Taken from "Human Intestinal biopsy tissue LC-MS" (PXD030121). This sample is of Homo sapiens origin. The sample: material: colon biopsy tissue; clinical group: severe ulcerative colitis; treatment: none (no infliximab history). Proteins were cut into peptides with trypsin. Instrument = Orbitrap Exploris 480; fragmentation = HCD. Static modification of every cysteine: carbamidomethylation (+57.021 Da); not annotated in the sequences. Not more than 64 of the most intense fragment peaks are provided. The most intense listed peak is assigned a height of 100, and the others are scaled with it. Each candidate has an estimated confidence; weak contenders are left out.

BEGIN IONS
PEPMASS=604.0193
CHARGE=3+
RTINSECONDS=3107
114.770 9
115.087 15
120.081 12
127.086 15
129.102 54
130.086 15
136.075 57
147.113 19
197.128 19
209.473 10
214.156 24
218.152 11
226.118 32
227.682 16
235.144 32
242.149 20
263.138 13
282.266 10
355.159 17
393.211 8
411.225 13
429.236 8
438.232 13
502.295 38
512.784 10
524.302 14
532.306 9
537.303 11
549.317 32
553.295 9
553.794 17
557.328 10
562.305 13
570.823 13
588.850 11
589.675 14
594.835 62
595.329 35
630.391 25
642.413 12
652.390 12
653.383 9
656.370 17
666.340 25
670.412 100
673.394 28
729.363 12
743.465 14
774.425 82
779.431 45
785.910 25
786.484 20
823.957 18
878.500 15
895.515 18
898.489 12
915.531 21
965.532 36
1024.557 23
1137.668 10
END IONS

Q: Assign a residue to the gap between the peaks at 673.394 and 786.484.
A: gap=113.090; residue=leucine or isoleucine (L/I); residue mass=113.084

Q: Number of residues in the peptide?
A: Its length is 16 residues.

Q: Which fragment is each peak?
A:
129.102,y1-H2O
130.086,y1-NH3
147.113,y1
218.152,y2
355.159,int PQE
429.236,int LVES
502.295,y5
512.784,b9^2+
557.328,b5
562.305,y10-NH3^2+
570.823,y10^2+
642.413,a6
652.390,b6-H2O
653.383,b6-NH3
656.370,y6-NH3
670.412,b6
673.394,y6
786.484,y7
823.957,b15-NH3^2+
878.500,b8-NH3
895.515,b8
898.489,y8-NH3
915.531,y8
1024.557,b9
1137.668,b10

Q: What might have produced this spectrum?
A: KLVESLPQEIK[Carbamyl]ANVAK, 90%

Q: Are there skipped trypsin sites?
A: The number of missed sites is 1: after K1.